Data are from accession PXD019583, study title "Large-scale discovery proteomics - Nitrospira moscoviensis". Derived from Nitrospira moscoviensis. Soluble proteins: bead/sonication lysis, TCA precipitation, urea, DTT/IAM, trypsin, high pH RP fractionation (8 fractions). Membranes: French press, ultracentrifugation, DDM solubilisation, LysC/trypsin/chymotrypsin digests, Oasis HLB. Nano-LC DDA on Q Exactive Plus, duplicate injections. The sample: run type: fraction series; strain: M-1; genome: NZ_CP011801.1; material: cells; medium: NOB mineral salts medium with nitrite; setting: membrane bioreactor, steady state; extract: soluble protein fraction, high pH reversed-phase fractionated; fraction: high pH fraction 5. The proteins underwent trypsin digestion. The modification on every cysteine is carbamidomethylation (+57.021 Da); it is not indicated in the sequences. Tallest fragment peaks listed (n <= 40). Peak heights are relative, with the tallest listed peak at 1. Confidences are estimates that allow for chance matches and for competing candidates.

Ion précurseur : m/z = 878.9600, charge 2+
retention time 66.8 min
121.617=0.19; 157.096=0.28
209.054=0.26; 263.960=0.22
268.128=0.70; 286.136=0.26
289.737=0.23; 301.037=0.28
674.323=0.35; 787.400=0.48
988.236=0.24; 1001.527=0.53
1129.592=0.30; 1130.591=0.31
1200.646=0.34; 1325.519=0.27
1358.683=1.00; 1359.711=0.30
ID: SPTIGTAQTLLGNAEAGR (good)
PTMs: none
Calculated mass: 1755.9115 Da
Intensity explained: 70%
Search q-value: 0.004
Stretches of unproven order: S1-T3, G5-T6, T9-L10, G12-R18
Annotated peaks:
157.10	a2
268.13	b3-H2O
286.14	b3
674.32	y7
787.40	y8
1001.53	y10
1129.59	y11
1130.59	y11 13C
1200.65	y12
1358.68	y14